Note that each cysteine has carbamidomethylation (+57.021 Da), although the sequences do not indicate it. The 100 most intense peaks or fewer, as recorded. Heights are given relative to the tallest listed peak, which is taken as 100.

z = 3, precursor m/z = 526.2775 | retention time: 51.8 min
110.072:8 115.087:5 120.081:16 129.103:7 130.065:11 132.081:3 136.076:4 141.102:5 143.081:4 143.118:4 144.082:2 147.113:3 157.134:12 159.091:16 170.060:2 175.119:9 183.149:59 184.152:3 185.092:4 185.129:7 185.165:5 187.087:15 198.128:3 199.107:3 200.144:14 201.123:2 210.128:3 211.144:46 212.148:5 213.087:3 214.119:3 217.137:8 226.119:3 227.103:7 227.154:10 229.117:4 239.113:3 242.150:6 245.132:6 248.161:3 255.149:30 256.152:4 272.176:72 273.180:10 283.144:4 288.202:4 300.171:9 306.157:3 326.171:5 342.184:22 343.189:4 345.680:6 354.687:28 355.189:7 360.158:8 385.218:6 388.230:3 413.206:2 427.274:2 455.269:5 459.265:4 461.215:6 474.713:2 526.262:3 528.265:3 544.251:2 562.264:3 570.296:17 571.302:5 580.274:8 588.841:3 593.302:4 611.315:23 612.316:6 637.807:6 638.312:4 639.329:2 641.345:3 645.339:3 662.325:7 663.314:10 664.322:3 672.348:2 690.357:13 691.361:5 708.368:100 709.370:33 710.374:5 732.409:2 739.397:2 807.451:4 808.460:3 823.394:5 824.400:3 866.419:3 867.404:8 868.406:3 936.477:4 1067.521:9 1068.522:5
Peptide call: WIPIMLDPPEHTK
Chance of being right: 0.99
Theoretical neutral mass: 1575.8119 Da; Precursor error: -0.8 ppm; Matched intensity: 52%; Protein match: Cytochrome P450 (FRAAL4113, Q0RIB5); Position in protein: 73-85; Organism: Frankia alni; Precursor neutral mass: 1575.811 Da
Peak labels:
imm(H): 110.072
y1-H2O: 129.103
y1: 147.113
imm(W): 159.091
y2: 248.161
a2: 272.176
a2 isotope: 273.180
b2: 300.171
y5++: 306.157
int(LDP): 326.171
int(PIM): 342.184
int(PIM) isotope: 343.189
y6-H2O++: 345.680
y6++: 354.687
y6++ isotope: 355.189
int(MLD): 360.158
y3: 385.218
int(IPIM): 455.269
int(PPEH): 461.215
int(PPEHT): 562.264
int(PIMLD): 570.296
int(PIMLD) isotope: 571.302
y5-H2O: 593.302
y5: 611.315
y5 isotope: 612.316
y11++: 639.329
b5: 641.345
y6-H2O: 690.357
y6-H2O isotope: 691.361
y6: 708.368
y6 isotope: 709.370
y6 2nd isotope: 710.374
y7: 823.394
y7 isotope: 824.400
y8: 936.477
y9: 1067.521
y9 isotope: 1068.522

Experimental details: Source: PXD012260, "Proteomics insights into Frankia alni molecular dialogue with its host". The sample was obtained from Frankia alni ACN14a. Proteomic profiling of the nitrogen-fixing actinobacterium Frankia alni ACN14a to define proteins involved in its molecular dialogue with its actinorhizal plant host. enzyme=trypsin. Data were collected on Q Exactive.